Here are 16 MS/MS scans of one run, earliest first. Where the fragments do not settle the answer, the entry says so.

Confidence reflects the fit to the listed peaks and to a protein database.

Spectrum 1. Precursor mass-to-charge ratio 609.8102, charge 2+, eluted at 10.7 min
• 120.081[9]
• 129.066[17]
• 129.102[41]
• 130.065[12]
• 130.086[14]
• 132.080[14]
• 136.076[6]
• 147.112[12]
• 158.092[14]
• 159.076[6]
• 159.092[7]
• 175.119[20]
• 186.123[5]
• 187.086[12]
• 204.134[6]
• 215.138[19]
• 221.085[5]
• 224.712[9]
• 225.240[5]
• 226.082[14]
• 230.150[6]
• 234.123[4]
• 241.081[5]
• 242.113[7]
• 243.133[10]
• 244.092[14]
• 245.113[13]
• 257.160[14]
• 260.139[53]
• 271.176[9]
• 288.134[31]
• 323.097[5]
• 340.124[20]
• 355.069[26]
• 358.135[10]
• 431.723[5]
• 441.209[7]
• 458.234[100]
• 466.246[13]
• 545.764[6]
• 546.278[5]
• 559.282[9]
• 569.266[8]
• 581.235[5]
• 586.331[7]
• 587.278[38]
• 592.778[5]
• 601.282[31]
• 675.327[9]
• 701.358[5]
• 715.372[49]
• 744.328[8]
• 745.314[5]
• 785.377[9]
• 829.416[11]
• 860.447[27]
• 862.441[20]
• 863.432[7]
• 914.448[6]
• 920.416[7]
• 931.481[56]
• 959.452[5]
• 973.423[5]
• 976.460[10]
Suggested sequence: TWAGKEE[Carbamidomethyl]NVK, probability 55%; TWAGKE[Carbamidomethyl]ENVK, probability 15%
Marked peaks under the best match:
147.112 y1
546.278 y4
675.327 y5
860.447 y7
931.481 y8
466.246 y8^2+
559.282 y9^2+
288.134 b2
973.423 b8
129.102 y1-18
130.086 y1-17
914.448 y8-17
260.139 a2
601.282 prec-17^2+
257.160 int AGK
159.092 imm(W)

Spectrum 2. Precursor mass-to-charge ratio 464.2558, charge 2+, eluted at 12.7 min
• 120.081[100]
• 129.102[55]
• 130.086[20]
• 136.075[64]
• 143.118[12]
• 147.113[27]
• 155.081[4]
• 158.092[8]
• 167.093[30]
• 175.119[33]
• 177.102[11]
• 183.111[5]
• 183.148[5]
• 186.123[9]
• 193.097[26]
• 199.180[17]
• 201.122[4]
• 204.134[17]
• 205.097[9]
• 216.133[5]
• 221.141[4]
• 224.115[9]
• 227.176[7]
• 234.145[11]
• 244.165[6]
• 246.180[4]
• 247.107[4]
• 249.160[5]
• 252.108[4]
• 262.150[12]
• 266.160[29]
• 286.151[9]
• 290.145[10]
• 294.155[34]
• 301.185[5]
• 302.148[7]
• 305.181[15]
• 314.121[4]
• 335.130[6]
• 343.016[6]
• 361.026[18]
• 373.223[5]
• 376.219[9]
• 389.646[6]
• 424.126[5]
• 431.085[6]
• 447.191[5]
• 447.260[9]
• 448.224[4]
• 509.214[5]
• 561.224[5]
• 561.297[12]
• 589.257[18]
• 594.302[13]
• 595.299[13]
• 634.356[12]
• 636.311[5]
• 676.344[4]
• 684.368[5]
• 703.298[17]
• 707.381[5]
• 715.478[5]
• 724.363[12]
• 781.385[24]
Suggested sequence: H[Carbamidomethyl]VPGFVSK, probability 35%; [Carbamidomethyl]-HVPGFVSK, probability 30%
Marked peaks under the best match:
147.113 y1
234.145 y2
634.356 y6
294.155 b2
448.224 b4
595.299 b5
129.102 y1-18
130.086 y1-17
216.133 y2-18
167.093 a1
266.160 a2
302.148 int PGF
120.081 imm(F)

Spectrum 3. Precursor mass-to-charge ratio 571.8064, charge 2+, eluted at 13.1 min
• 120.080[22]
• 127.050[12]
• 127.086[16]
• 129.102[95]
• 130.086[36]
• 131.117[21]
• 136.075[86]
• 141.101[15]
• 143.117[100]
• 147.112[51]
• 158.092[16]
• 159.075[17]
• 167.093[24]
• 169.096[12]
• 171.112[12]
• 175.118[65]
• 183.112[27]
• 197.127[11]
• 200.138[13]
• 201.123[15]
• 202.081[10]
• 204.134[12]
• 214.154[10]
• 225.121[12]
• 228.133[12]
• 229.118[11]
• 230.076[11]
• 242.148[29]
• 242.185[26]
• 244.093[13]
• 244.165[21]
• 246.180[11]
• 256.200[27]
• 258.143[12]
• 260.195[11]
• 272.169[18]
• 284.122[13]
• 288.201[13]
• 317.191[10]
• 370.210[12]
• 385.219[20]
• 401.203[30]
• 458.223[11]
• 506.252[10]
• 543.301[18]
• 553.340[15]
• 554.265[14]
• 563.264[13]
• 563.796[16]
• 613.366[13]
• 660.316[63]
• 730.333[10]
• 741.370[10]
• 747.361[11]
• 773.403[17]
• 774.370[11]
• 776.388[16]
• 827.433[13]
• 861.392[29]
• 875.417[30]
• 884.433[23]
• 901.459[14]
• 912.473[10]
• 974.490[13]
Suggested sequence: LQQLPE[Carbamidomethyl]TEK, probability 70%
Marked peaks:
147.112 y1
563.264 y4
660.316 y5
773.403 y6
901.459 y7
242.148 b2
370.210 b3
129.102 y1-18
130.086 y1-17
258.143 y2-18
884.433 y7-17
506.252 y8-18^2+
225.121 b2-17
214.154 a2

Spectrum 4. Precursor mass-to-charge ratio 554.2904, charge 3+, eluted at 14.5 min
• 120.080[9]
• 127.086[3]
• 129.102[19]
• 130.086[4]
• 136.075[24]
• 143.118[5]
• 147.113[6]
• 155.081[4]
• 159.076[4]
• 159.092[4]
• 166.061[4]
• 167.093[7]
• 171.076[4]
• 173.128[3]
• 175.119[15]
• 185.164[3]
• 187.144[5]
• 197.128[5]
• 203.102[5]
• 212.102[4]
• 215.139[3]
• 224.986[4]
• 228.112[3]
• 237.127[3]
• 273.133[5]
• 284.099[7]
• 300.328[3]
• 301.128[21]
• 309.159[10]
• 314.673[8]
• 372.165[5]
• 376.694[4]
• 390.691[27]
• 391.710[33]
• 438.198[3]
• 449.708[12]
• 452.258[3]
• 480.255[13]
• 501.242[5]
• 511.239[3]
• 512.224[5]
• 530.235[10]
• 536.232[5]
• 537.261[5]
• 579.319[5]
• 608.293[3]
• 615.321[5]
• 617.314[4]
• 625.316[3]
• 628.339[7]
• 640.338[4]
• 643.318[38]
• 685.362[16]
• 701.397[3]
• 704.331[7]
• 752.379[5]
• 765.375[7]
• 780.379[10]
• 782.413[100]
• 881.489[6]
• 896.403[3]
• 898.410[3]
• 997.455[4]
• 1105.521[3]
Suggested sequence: YHASAIHVPGPE[Carbamidomethyl]VAR, probability 70%
Marked peaks:
175.119 y1
628.339 y5
314.673 y5^2+
685.362 y6
782.413 y7
391.710 y7^2+
881.489 y8
301.128 b2
372.165 b3
530.235 b5
643.318 b6
780.379 b7
390.691 b7^2+
512.224 b5-18
273.133 a2
615.321 a6
752.379 a7
127.086 int PG-28
155.081 int PG
159.076 int AS
197.128 int VP
438.198 int PGPE[Carbamidomethyl]
537.261 int PGPE[Carbamidomethyl]V
136.075 imm(Y)

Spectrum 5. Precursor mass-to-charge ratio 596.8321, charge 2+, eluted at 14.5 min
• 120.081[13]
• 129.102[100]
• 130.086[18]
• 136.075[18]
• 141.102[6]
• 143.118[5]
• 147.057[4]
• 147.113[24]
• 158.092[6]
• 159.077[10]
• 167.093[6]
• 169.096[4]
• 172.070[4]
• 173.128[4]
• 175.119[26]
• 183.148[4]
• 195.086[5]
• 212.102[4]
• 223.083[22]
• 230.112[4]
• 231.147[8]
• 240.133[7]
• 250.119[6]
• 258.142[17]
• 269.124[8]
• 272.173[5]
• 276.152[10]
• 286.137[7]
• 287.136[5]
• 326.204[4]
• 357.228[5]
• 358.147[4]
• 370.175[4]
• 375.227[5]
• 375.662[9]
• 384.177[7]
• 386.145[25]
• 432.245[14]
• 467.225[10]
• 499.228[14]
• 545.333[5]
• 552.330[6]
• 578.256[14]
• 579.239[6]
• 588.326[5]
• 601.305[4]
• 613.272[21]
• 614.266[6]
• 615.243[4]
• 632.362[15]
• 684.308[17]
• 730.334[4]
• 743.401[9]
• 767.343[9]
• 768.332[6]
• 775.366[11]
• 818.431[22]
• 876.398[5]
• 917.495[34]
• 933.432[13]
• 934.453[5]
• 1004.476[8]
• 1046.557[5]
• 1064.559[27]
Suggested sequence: KFVE[Carbamidomethyl]SLGVEK, probability 75%
Marked peaks:
147.113 y1
276.152 y2
375.227 y3
432.245 y4
545.333 y5
632.362 y6
1064.559 y9
818.431 b7
917.495 b8
1046.557 b9
129.102 y1-18
130.086 y1-17
258.142 y2-18
357.228 b3-18
743.401 b6-18
588.326 prec-17^2+
286.137 int GVE
120.081 imm(F)

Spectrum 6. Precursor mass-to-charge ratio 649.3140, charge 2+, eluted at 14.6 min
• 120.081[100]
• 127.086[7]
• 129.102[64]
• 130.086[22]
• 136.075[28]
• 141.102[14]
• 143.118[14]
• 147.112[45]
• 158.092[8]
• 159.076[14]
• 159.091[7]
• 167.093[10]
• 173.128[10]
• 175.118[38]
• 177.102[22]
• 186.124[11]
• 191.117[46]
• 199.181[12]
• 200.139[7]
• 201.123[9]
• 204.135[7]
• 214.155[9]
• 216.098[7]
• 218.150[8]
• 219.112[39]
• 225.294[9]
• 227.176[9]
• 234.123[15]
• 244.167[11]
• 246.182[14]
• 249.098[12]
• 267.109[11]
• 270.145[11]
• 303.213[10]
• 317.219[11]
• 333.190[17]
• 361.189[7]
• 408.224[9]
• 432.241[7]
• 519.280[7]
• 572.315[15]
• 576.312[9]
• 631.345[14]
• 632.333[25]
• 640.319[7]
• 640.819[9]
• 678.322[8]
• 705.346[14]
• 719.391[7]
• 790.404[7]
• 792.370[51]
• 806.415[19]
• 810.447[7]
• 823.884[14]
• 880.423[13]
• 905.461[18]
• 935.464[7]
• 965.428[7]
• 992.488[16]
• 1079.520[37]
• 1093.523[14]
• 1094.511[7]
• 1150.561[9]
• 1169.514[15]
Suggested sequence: FASSLSE[Carbamidomethyl]SGEVK, probability 70%
Marked peaks:
147.112 y1
246.182 y2
432.241 y4
519.280 y5
705.346 y6
792.370 y7
905.461 y8
992.488 y9
1079.520 y10
1150.561 y11
219.112 b2
129.102 y1-18
130.086 y1-17
191.117 a2
640.319 prec-18^2+
159.076 int AS
173.128 int SL-28
201.123 int SL
120.081 imm(F)
640.819 prec-18^2+ 13C

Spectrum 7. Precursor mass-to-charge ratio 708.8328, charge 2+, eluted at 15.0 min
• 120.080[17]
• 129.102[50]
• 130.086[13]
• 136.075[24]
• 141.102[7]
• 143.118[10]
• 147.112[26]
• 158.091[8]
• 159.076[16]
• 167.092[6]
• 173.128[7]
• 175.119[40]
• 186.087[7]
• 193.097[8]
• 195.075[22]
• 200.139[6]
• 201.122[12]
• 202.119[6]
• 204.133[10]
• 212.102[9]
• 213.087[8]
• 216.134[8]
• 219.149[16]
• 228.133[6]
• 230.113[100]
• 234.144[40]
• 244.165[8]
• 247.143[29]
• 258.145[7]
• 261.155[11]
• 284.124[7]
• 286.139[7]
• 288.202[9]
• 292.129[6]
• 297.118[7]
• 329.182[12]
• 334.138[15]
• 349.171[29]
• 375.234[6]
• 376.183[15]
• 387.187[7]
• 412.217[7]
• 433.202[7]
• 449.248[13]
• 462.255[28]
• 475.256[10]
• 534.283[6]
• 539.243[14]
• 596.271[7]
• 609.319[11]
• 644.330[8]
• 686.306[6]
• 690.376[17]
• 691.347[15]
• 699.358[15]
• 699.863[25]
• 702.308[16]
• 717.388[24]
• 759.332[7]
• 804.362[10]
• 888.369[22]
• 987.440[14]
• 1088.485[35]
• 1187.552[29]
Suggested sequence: TQVTVE[Carbamidomethyl]YYNDK, probability 65%; TQVTVEYYND[Carbamidomethyl]K, probability 10%
Marked peaks under the best match:
147.112 y1
376.183 y3
539.243 y4
702.308 y5
888.369 y6
987.440 y7
1088.485 y8
1187.552 y9
230.113 b2
329.182 b3
129.102 y1-18
130.086 y1-17
212.102 b2-18
213.087 b2-17
412.217 b4-18
202.119 a2
387.187 int TVE[Carbamidomethyl]
136.075 imm(Y)

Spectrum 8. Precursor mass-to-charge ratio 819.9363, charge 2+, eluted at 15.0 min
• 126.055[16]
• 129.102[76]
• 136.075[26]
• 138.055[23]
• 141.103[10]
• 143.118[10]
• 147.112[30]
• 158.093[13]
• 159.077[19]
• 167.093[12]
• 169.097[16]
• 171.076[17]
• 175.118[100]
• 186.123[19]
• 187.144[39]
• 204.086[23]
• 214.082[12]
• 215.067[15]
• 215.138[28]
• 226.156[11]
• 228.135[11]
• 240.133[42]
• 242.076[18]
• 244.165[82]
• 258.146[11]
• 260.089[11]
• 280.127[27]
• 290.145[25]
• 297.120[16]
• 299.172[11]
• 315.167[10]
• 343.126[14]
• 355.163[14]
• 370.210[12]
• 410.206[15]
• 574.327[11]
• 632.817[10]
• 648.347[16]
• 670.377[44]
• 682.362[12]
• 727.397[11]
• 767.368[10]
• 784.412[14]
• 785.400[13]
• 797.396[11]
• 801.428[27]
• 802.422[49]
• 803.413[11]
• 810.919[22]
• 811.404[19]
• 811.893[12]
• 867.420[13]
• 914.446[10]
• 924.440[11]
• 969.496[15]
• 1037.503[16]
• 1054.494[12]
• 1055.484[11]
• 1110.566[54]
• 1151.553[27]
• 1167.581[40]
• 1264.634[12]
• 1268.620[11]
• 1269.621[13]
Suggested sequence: TIEK[Carbamidomethyl]PVEDPSELPK, probability 30%; [Carbamidomethyl]-TIEKPVEDPSELPK, probability 20%; TIE[Carbamidomethyl]KPVEDPSELPK, probability 15%; TIEKPVE[Carbamidomethyl]DPSELPK, probability 5%
Marked peaks under the best match:
147.112 y1
244.165 y2
670.377 y6
785.400 y7
914.446 y8
1110.566 y10
648.347 y11^2+
215.138 b2
969.496 b8
129.102 y1-18
226.156 y2-18
187.144 a2
810.919 prec-18^2+

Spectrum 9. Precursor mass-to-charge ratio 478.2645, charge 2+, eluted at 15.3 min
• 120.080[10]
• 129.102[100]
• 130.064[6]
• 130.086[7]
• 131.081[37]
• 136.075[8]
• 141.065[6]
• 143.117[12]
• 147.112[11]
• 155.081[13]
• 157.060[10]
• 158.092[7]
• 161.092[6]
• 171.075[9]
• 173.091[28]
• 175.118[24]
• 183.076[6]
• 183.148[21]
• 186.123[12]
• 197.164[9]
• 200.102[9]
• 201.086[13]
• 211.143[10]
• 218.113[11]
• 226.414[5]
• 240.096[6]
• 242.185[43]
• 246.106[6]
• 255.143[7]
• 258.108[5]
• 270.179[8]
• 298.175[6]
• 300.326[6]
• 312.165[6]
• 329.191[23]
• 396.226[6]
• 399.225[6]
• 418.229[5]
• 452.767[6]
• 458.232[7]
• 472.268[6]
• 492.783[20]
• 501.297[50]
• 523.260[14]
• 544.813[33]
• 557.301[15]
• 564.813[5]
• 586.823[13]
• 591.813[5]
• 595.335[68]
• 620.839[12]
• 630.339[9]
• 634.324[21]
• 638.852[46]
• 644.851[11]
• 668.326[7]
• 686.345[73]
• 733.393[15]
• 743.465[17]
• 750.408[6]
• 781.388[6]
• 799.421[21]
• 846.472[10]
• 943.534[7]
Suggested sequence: [Carbamidomethyl]-VIEVEGPR, probability 85%
Formula: C41H70N12O14 | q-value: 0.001
Marked peaks:
175.118 y1
329.191 y3
458.232 y4
557.301 y5
686.345 y6
799.421 y7
270.179 b2
399.225 b3
158.092 y1-17
255.143 y2-17
312.165 y3-17
668.326 y6-18
129.102 a1
242.185 a2

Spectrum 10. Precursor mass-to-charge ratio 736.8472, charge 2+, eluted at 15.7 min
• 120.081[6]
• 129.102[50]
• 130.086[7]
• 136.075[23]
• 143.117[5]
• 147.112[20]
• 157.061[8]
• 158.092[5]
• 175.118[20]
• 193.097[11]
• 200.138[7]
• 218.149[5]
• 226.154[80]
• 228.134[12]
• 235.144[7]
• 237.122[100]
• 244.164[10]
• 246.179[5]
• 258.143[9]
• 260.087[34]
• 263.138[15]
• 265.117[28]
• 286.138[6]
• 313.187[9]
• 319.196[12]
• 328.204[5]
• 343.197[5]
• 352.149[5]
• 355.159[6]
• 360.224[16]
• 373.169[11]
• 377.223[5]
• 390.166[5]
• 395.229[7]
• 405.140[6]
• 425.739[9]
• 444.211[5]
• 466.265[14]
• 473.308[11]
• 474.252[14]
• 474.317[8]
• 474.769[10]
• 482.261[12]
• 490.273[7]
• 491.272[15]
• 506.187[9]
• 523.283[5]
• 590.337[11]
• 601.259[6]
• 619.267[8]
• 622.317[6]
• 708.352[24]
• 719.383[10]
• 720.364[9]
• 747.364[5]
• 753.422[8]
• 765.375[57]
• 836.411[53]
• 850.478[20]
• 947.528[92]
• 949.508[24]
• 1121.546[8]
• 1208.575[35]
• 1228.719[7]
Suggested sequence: TYSD[Carbamidomethyl]LAGPEYTAK, probability 75%
Marked peaks:
147.112 y1
218.149 y2
319.196 y3
482.261 y4
708.352 y6
765.375 y7
836.411 y8
1121.546 y10
1208.575 y11
265.117 b2
352.149 b3
129.102 y1-18
130.086 y1-17
200.138 y2-18
747.364 y7-18
506.187 b4-18
619.267 b5-18
237.122 a2
258.143 int D[Carbamidomethyl]L-28
260.087 int SD[Carbamidomethyl]
286.138 int D[Carbamidomethyl]L
355.159 int AGPE
373.169 int SD[Carbamidomethyl]L
390.166 int PEY
444.211 int SD[Carbamidomethyl]LA
136.075 imm(Y)

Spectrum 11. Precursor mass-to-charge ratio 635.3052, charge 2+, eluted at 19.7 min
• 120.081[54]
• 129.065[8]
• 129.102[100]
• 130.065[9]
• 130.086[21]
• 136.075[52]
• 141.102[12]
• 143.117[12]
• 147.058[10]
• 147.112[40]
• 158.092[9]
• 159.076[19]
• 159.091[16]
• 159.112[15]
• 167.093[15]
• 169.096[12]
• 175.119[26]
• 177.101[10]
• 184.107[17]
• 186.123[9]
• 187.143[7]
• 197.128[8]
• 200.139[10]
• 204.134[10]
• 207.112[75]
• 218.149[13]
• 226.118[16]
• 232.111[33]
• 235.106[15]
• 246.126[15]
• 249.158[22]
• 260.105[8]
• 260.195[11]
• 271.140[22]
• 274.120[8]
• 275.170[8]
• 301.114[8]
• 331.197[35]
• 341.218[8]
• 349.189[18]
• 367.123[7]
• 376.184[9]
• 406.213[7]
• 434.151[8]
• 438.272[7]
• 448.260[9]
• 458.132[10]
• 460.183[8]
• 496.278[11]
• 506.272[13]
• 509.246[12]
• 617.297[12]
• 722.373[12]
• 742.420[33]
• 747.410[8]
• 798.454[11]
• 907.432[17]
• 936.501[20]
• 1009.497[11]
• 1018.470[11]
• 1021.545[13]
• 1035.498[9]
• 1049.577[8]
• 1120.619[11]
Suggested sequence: SFQC[Carbamidomethyl]E[Carbamidomethyl]LVMAK, probability 75%
Marked peaks:
147.112 y1
218.149 y2
349.189 y3
448.260 y4
747.410 y6
907.432 y7
1035.498 y8
235.106 b2
129.102 y1-18
130.086 y1-17
200.139 y2-18
1018.470 y8-17
509.246 y8-18^2+
207.112 a2
460.183 int C[Carbamidomethyl]E[Carbamidomethyl]L
120.081 imm(F)

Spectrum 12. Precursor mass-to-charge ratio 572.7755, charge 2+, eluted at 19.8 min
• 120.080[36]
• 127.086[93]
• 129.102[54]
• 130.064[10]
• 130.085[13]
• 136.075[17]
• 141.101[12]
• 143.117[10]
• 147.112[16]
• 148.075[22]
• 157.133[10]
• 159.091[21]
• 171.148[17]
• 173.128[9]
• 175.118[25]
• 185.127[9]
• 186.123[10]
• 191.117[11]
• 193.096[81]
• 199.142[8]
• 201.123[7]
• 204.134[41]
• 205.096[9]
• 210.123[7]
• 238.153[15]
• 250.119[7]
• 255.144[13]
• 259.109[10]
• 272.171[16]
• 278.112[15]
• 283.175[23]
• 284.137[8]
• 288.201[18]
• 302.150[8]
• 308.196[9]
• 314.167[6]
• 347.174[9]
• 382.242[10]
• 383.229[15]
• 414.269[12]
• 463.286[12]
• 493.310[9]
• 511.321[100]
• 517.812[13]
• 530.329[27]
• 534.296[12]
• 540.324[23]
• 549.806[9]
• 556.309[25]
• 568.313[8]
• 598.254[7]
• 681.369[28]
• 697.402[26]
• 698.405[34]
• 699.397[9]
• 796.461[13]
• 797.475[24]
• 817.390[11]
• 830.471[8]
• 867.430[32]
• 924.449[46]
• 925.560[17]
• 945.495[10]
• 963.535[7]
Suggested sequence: [Carbamidomethyl]-YGGEFYVPR, probability 60%; YGGE[Carbamidomethyl]FYVPR, probability 5%
Marked peaks under the best match:
175.118 y1
272.171 y2
534.296 y4
681.369 y5
867.430 y7
924.449 y8
278.112 b2
255.144 y2-17
193.096 a1
250.119 a2
120.080 imm(F)
136.075 imm(Y)

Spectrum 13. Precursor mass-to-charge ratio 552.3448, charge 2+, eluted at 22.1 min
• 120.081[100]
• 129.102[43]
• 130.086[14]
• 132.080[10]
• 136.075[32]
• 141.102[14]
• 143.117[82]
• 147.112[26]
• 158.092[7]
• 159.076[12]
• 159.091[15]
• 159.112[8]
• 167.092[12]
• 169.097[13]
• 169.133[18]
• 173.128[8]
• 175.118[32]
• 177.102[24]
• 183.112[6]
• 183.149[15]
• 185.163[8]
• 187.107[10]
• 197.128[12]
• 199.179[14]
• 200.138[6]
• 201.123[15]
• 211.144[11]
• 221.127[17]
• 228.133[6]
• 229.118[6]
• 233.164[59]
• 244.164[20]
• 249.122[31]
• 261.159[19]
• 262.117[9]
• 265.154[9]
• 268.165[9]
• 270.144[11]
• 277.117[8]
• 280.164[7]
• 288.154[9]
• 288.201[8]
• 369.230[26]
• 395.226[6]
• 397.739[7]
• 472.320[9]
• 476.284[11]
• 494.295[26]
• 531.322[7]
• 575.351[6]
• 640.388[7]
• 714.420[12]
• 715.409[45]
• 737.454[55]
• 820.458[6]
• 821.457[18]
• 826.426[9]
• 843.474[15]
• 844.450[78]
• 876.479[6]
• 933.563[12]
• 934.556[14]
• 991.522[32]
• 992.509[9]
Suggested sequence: [Carbamidomethyl]-LPVPPVTVPK, probability 75%
Marked peaks:
147.112 y1
244.164 y2
737.454 y7
369.230 y7^2+
268.165 b2
129.102 y1-18
130.086 y1-17
143.117 a1
395.226 int PPVT
494.295 int PPVTV

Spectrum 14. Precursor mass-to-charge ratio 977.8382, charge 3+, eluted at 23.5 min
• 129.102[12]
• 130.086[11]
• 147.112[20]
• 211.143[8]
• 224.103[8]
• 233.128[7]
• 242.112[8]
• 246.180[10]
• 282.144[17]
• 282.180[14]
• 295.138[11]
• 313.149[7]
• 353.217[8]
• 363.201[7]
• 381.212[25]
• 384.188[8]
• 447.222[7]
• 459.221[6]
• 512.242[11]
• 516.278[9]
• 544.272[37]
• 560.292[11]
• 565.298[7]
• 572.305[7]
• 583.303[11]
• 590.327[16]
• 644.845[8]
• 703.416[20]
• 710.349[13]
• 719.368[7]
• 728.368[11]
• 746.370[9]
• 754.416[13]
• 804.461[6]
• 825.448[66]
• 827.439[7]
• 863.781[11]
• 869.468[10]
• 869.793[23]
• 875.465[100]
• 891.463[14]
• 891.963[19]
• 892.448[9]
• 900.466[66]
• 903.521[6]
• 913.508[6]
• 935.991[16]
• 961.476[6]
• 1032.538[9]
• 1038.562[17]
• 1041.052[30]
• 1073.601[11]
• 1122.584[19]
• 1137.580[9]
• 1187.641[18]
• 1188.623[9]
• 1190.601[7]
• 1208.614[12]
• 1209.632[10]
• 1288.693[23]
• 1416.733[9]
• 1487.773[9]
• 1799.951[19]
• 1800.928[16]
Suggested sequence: not identified

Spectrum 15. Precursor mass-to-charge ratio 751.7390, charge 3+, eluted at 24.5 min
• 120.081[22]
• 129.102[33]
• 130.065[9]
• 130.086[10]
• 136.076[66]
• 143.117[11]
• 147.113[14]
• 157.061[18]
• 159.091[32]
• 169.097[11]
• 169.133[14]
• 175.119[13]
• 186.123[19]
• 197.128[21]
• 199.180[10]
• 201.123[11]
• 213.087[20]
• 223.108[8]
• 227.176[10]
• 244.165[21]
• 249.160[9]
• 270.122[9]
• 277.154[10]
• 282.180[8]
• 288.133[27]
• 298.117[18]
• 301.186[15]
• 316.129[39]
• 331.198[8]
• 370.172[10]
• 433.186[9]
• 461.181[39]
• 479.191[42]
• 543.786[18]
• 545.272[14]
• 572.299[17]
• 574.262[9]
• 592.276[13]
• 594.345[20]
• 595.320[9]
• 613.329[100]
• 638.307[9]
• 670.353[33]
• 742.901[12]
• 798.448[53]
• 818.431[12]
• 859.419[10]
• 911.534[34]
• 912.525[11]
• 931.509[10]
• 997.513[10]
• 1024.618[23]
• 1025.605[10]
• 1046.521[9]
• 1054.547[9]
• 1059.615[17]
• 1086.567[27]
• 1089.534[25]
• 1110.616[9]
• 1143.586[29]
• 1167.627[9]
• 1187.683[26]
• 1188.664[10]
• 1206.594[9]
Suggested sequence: unknown

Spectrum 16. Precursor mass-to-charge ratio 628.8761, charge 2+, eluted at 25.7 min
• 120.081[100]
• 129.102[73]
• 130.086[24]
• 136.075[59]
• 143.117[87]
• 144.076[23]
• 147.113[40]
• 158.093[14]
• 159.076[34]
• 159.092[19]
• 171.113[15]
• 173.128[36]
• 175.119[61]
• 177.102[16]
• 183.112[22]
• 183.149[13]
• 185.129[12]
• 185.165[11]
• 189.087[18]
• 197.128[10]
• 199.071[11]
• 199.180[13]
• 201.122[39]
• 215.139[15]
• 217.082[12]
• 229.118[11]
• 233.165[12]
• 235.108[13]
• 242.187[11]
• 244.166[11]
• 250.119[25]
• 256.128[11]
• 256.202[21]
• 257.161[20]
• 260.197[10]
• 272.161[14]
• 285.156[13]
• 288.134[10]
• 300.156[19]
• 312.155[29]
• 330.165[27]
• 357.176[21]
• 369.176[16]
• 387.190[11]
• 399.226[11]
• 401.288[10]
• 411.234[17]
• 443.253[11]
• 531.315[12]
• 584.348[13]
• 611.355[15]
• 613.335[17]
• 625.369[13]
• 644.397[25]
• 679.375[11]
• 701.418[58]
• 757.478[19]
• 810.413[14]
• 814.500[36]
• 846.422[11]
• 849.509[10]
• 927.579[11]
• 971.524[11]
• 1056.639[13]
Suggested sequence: LSELLGIE[Carbamidomethyl]VVK, probability 70%
Marked peaks:
147.113 y1
531.315 y4
644.397 y5
701.418 y6
814.500 y7
927.579 y8
1056.639 y9
201.122 b2
330.165 b3
443.253 b4
129.102 y1-18
130.086 y1-17
183.112 b2-18
312.155 b3-18
173.128 a2
357.176 int GIE[Carbamidomethyl]
399.226 int IE[Carbamidomethyl]V

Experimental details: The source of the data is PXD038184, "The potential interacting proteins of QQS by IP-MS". The origin of the sample is Arabidopsis thaliana. The study looks for proteins that interact with QQS during Arabidopsis pollen development. Anther proteins from wild type and from plants overexpressing tagged QQS (35S:QQS-Flag or 35S:QQS-GFP) at flower stages 12-15 were immunoprecipitated with anti-Flag or GFP-Trap beads and analysed by mass spectrometry. The protease here was trypsin. Fragment spectra were generated by HCD and measured on LTQ.